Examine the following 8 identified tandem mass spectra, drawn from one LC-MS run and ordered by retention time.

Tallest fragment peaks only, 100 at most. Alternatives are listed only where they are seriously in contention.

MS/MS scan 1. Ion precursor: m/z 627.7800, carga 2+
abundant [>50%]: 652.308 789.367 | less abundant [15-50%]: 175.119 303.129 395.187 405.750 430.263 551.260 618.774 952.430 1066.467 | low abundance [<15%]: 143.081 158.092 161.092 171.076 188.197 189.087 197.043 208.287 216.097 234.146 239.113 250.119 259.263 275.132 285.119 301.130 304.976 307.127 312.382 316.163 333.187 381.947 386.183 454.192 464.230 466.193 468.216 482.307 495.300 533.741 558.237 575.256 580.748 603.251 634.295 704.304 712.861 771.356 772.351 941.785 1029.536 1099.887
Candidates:
- STNYHTSMSAR [very high, 99%]
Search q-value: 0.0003
Labelled peaks: 158.092 (y1-NH3); 161.092 (a2); 171.076 (b2-H2O); 175.119 (y1); 189.087 (b2); 216.097 (internal-TN); 239.113 (internal-HT); 275.132 (a3); 285.119 (b3-H2O); 301.130 (internal-YH); 303.129 (b3); 316.163 (y3-NH3); 333.187 (y3); 386.183 (y7-H2O 2+); 395.187 (y7 2+); 464.230 (y4); 466.193 (b4); 533.741 (y9 2+); 551.260 (y5); 575.256 (y10-H2O 2+); 603.251 (b5); 618.774 (precursor-H2O 2+); 634.295 (y6-H2O); 652.308 (y6); 704.304 (b6); 771.356 (y7-H2O); 789.367 (y7); 952.430 (y8); 1066.467 (y9)

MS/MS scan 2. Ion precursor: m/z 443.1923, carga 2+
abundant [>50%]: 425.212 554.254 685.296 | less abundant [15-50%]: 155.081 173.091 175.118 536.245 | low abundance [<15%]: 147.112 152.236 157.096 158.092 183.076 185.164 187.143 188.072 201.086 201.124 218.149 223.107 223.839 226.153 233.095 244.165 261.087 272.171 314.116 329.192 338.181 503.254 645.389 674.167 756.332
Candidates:
- EAMESYR [very high, 99%]
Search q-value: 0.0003
Labelled peaks: 158.092 (y1-NH3); 173.091 (a2); 175.118 (y1); 183.076 (b2-H2O); 201.086 (b2); 233.095 (internal-ME-CO); 261.087 (internal-ME); 314.116 (b3-H2O); 338.181 (y2); 425.212 (y3); 536.245 (y4-H2O); 554.254 (y4); 685.296 (y5); 756.332 (y6)

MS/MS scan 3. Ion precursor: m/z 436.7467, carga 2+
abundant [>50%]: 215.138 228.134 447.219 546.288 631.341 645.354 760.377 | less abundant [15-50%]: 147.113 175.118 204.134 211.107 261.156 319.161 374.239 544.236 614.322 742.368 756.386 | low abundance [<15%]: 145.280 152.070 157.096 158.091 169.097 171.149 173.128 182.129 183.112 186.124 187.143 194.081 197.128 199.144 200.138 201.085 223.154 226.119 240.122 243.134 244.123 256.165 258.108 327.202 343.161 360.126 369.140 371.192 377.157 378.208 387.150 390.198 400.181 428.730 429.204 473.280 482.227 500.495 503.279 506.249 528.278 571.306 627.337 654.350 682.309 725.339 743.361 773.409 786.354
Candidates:
- VQVVGADGK [very high, 99%]
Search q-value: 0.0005
Labelled peaks: 147.113 (y1); 157.096 (internal-VG); 171.149 (internal-VV-CO); 186.124 (y2-H2O); 199.144 (internal-VV); 200.138 (a2); 204.134 (y2); 211.107 (b2-NH3); 228.134 (b2); 256.165 (internal-VVG); 319.161 (y3); 327.202 (b3); 343.161 (internal-VGAD); 378.208 (y8-H2O 2+); 390.198 (y4); 429.204 (y5-H2O); 447.219 (y5); 528.278 (y6-H2O); 546.288 (y6); 645.354 (y7); 756.386 (y8-NH3); 773.409 (y8)

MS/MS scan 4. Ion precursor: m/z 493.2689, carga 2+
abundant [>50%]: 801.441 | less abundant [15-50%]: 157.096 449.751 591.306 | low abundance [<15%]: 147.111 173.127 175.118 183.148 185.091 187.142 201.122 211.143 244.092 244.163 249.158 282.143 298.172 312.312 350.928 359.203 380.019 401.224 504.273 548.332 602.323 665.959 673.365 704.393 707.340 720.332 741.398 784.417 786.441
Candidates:
- SPPLSSLER [very high, 99%]
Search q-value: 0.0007
Labelled peaks: 157.096 (a2); 173.127 (internal-LS-CO); 175.118 (y1); 183.148 (internal-PL-CO); 185.091 (b2); 201.122 (internal-LS); 211.143 (internal-PL); 282.143 (b3); 298.172 (internal-PLS); 401.224 (y7 2+); 449.751 (y8 2+); 504.273 (y4); 591.306 (y5); 704.393 (y6); 784.417 (y7-NH3); 801.441 (y7)

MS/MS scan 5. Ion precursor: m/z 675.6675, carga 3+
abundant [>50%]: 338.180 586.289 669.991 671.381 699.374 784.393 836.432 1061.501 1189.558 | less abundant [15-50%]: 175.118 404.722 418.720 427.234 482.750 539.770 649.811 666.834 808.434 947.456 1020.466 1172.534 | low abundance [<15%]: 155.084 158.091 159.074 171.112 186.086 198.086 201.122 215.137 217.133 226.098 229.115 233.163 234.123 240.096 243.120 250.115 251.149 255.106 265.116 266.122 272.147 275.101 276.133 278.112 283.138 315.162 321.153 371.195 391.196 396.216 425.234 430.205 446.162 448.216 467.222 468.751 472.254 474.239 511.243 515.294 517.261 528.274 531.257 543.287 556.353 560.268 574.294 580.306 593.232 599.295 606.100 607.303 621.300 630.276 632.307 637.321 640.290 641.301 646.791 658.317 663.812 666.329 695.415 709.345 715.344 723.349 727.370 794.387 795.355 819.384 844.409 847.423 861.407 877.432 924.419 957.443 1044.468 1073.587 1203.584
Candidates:
- DRVTNLHQNYGFIEYR [very high, 99%]
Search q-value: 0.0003
Labelled peaks: 158.091 (y1-NH3); 175.118 (y1); 201.122 (internal-VT); 250.115 (internal-NY-CO); 251.149 (internal-LH); 255.106 (b2-NH3); 266.122 (internal-HQ); 278.112 (internal-NY); 315.162 (internal-VTN); 321.153 (y2-NH3); 338.180 (y2); 418.720 (b7 2+); 467.222 (y3); 482.750 (b8 2+); 531.257 (y8 2+); 539.770 (b9 2+); 580.306 (y4); 586.289 (b5); 621.300 (b10 2+); 637.321 (y15 3+); 641.301 (b11-NH3 2+); 649.811 (b11 2+); 663.812 (y10 2+); 669.991 (precursor-NH3 3+); 671.381 (a6); 699.374 (b6); 723.349 (b12 2+); 727.370 (y5); 784.393 (y6); 808.434 (a7); 819.384 (y13-NH3 2+); 836.432 (b7); 844.409 (b14 2+); 877.432 (y14 2+); 947.456 (y7); 1044.468 (y8-NH3); 1061.501 (y8); 1172.534 (y9-NH3); 1189.558 (y9)

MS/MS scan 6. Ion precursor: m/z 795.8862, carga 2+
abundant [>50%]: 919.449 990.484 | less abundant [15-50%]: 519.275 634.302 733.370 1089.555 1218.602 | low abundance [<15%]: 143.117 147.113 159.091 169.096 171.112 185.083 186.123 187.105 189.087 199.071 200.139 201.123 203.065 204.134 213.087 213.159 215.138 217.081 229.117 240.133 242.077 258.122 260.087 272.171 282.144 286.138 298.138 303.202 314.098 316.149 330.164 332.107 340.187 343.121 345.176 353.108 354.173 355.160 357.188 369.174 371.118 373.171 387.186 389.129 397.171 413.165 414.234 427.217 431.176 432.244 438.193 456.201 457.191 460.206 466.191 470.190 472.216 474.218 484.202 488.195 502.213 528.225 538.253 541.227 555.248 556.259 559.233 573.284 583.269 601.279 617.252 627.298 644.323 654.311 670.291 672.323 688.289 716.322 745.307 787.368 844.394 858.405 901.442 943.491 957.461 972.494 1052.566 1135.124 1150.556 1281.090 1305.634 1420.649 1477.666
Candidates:
- LGDSEVAWVDSEVGK [very high, 99%]
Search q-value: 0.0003
Labelled peaks: 143.117 (a2); 147.113 (y1); 159.091 (imm W); 171.112 (b2); 186.123 (y2-H2O); 187.105 (y2-NH3); 189.087 (internal-SE-CO); 199.071 (internal-SE-H2O); 201.123 (internal-EV-CO); 203.065 (internal-DS); 204.134 (y2); 217.081 (internal-SE); 229.117 (internal-EV); 242.077 (internal-GDS-H2O); 258.122 (internal-AW); 260.087 (internal-GDS); 286.138 (b3); 298.138 (internal-SEV-H2O); 303.202 (y3); 314.098 (internal-DSE-H2O); 316.149 (internal-SEV); 332.107 (internal-DSE); 345.176 (a4); 355.160 (b4-H2O); 357.188 (internal-VAW); 373.171 (b4); 387.186 (internal-SEVA); 389.129 (internal-GDSE); 414.234 (y4-H2O); 431.176 (internal-DSEV); 432.244 (y4); 472.216 (internal-AWVD); 474.218 (a5); 484.202 (b5-H2O); 502.213 (b5); 519.275 (y5); 573.284 (a6); 583.269 (b6-H2O); 601.279 (b6); 634.302 (y6); 644.323 (a7); 654.311 (b7-H2O); 672.323 (b7); 733.370 (y7); 787.368 (precursor-NH3 2+); 858.405 (b8); 901.442 (y8-H2O); 919.449 (y8); 957.461 (b9); 990.484 (y9); 1089.555 (y10); 1218.602 (y11); 1305.634 (y12); 1420.649 (y13); 1477.666 (y14)

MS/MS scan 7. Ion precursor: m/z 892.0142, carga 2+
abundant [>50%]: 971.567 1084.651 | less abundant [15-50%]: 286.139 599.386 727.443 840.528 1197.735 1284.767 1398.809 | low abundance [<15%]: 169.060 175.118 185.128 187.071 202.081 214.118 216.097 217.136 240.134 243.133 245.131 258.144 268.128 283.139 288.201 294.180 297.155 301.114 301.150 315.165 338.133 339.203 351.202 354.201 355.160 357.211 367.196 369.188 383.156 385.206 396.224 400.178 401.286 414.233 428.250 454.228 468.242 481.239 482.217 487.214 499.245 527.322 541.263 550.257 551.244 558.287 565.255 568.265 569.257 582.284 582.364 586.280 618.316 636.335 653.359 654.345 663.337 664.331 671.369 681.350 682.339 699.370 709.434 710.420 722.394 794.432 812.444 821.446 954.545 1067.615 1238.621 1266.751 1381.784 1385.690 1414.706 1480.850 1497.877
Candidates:
- EGVVNSIIMIQPTLLR [very high, 99%]
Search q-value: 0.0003
Labelled peaks: 169.060 (b2-H2O); 175.118 (y1); 187.071 (b2); 202.081 (internal-NS); 214.118 (internal-VN); 217.136 (internal-IM-CO); 245.131 (internal-IM); 258.144 (a3); 268.128 (b3-H2O); 283.139 (internal-VNS-H2O); 286.139 (b3); 288.201 (y2); 297.155 (internal-NSI-H2O); 301.150 (internal-VNS); 315.165 (internal-NSI); 339.203 (internal-IQP); 357.211 (a4); 367.196 (b4-H2O); 385.206 (b4); 401.286 (y3); 414.233 (internal-VNSI); 428.250 (internal-NSII); 481.239 (b5-H2O); 499.245 (b5); 558.287 (a6); 568.265 (b6-H2O); 569.257 (b6-NH3); 582.364 (y5-NH3); 586.280 (b6); 599.386 (y5); 671.369 (a7); 681.350 (b7-H2O); 682.339 (b7-NH3); 699.370 (b7); 709.434 (y6-H2O); 710.420 (y6-NH3); 727.443 (y6); 794.432 (b8-H2O); 812.444 (b8); 840.528 (y7); 954.545 (y8-NH3); 971.567 (y8); 1067.615 (y9-NH3); 1084.651 (y9); 1197.735 (y10); 1266.751 (y11-H2O); 1284.767 (y11); 1381.784 (y12-NH3); 1398.809 (y12); 1480.850 (y13-NH3); 1497.877 (y13)

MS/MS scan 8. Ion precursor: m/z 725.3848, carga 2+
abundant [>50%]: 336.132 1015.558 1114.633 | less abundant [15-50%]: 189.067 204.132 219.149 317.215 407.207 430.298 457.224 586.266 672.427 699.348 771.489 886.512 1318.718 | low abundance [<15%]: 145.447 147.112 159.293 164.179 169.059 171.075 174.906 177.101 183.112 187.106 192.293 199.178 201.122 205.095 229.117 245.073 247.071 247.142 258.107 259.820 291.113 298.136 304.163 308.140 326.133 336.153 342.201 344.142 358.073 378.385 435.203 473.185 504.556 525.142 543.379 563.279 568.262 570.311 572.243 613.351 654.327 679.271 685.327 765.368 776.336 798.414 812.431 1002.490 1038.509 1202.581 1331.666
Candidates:
- MGFVEDVELILGK [very high, 99%]
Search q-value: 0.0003
Labelled peaks: 147.112 (y1); 177.101 (internal-GF-CO); 187.106 (y2-NH3); 189.067 (b2); 201.122 (internal-VE-CO); 204.132 (y2); 205.095 (internal-GF); 219.149 (internal-FV-CO); 229.117 (internal-VE); 245.073 (internal-ED); 247.142 (internal-FV); 304.163 (internal-GFV); 308.140 (a3); 317.215 (y3); 326.133 (internal-VED-H2O); 336.132 (b3); 342.201 (internal-VEL); 344.142 (internal-VED); 407.207 (a4); 430.298 (y4); 435.203 (b4); 457.224 (internal-DVEL); 473.185 (internal-EDVE); 543.379 (y5); 672.427 (y6); 679.271 (b6); 771.489 (y7); 886.512 (y8); 1015.558 (y9); 1114.633 (y10); 1318.718 (y12)

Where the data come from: In terms of species, the sample is from Arabidopsis thaliana. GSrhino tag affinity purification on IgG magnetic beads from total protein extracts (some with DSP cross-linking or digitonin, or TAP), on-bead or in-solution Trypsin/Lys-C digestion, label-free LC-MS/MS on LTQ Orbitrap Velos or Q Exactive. Digestion protease: trypsin.